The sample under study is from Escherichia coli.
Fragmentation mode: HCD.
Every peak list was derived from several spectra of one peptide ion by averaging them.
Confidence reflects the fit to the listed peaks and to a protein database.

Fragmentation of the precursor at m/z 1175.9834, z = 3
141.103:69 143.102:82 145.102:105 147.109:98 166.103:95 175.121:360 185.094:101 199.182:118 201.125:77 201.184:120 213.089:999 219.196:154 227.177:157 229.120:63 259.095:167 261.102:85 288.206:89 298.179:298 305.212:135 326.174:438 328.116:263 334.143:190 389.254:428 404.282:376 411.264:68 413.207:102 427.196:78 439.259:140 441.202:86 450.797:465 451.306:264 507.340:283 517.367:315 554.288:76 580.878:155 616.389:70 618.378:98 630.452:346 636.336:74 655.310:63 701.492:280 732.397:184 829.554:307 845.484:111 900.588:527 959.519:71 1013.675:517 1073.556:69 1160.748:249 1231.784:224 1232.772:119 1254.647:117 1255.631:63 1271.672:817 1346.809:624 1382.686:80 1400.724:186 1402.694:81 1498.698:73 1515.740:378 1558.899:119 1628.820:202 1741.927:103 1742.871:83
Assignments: y1 (175.121), y2 (288.206), y3 (389.254), y6 (732.397), y7 (845.484), y8 (959.519), y9 (1073.556), y11 (1271.672), y11++ (636.336), y12 (1400.724), y13 (1515.740), y14 (1628.820), y15 (1741.927), b1 (404.282), b2 (517.367), b3 (630.452), b4 (701.492), b5 (829.554), b6 (900.588), b7 (1013.675), b8 (1160.748), b9 (1231.784), b10 (1346.809), b12 (1558.899), y11-NH3 (1254.647), y12-H2O (1382.686), y13-NH3 (1498.698), internal-DP-CO (185.094), internal-LL-CO (199.182), internal-DI-CO (201.125), internal-DP (213.089), internal-LL (227.177), internal-DI (229.120), internal-PDI (326.174), internal-DPD (328.116), internal-FAD (334.143), internal-PTNN (427.196), internal-PDIL (439.259), internal-DPDI (441.202), internal-PTNNLD (655.310), whole tag (305.212), b9 isotope (1232.772), y11-NH3 isotope (1255.631)
Assignment: [+304.2054]-VLLAQALFADPDILLLDEPTNNLDIDTIR
Reliability: 99%
Calculated mass: 3524.9285 Da
Share of listed intensity explained: 77%
Backbone bonds with an ion: 23 of 28
Taxon: Escherichia coli